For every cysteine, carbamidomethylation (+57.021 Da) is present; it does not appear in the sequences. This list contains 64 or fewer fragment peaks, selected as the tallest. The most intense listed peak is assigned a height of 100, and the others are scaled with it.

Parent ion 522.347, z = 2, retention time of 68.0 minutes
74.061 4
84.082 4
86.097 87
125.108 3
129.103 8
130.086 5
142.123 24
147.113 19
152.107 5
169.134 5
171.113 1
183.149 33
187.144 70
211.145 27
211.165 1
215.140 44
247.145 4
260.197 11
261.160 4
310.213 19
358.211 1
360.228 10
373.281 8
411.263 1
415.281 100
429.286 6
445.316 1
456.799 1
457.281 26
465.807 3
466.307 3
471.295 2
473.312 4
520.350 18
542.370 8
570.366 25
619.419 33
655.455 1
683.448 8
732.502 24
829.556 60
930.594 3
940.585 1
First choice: ITPLVFIIK
Chance of being right: 99%
Modifications: none; Elemental formula: C53H90N10O11; Calculated mass: 1042.6791 Da; Intensity explained: 91%; Bonds covered: 8 of 8; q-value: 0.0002; Source protein: Acetyltransferase component of pyruvate dehydrogenase complex (aceF, A0A6L9JLF1); Neutral mass: 1042.679 Da
Fragment annotation: imm(T) 74.06, imm(K-NH3) 84.08, imm(L/I) 86.10, y1-H2O+ 129.10, y1-NH3+ 130.09, y1+ 147.11, PL-CO internal 183.15, a2+ 187.14, PL internal 211.15, b2+ 215.14, VF internal 247.15, y2+ 260.20, FI internal 261.16, y5++ 310.21, LVF internal 360.23, y3+ 373.28, TPLV internal 411.26, y7++ 415.28, y8-H2O++ 456.80, PLVF internal 457.28, y8++ 465.81, y8++ isotope 466.31, LVFI internal 473.31, y4+ 520.35, PLVFI internal 570.37, y5+ 619.42, PLVFII internal 683.45, y6+ 732.50, y7+ 829.56

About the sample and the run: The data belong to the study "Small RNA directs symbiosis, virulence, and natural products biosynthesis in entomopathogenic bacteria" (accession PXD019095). Source organism: Photorhabdus laumondii. Digestion protease: trypsin. Analysis was carried out on Q Exactive.